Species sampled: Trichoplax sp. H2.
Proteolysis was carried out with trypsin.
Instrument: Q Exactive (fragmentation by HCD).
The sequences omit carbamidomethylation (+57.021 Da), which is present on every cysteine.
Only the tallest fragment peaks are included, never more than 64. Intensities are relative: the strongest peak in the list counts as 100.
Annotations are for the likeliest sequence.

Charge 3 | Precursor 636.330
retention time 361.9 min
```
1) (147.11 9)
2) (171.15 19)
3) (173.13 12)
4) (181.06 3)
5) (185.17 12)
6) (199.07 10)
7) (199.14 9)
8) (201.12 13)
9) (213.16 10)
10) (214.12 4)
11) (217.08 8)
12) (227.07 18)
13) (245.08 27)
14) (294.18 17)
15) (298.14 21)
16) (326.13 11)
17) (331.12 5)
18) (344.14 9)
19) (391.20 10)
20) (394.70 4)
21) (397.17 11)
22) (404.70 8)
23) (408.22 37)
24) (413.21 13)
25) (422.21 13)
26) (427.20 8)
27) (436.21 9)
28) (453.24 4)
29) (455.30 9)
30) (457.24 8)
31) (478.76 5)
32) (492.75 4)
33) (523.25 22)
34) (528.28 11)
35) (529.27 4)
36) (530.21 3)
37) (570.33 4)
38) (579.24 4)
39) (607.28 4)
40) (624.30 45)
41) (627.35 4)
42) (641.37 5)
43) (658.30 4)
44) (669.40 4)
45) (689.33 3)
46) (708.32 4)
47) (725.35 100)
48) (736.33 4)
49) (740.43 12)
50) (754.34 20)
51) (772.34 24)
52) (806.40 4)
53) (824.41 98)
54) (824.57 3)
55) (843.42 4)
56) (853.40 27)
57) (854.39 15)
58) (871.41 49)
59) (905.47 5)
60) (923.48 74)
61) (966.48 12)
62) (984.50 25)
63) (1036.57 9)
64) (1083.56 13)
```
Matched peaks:
  147.11 y1 +K
  294.18 y2 +F
  408.22 y3 +N
  523.25 y4 +D
  624.30 y5 +T
  725.35 y6 +T
  824.41 y7 +V
  923.48 y8 +V
  1036.57 y9 +L
  245.08 b2 +ED
  344.14 b3 +V
  530.21 b5 +AD
  658.30 b6 +K
  772.34 b7 +N
  871.41 b8 +V
  436.21 b8 2+
  984.50 b9 +L
  492.75 b9 2+
  1083.56 b10 +V
  391.20 y3-NH3
  607.28 y5-NH3
  708.32 y6-NH3
  806.40 y7-H2O
  905.47 y8-H2O
  453.24 y8-H2O 2+
  227.07 b2-H2O
  326.13 b3-H2O
  397.17 b4-H2O
  754.34 b7-H2O
  853.40 b8-H2O
  854.39 b8-NH3
  427.20 b8-H2O 2+
  966.48 b9-H2O
  217.08 a2
  843.42 a8
  171.15 internal VV-CO
  173.13 internal VT-CO
  185.17 internal VL-CO
  199.14 internal VV
  201.12 internal VT
  213.16 internal VL
  214.12 internal NV
  331.12 internal TDN
  455.30 internal KNVL
  457.24 internal DKNV
Best hit: EDVADKNVLVVTTDNFK
Probability: 99%
Modified residues: none
Theoretical neutral mass: 1905.9684 Da
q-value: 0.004
Protein match: Protein disulfide-isomerase (TRIADDRAFT_52862, B3RMN2)
Specificity: one end was not made by the enzyme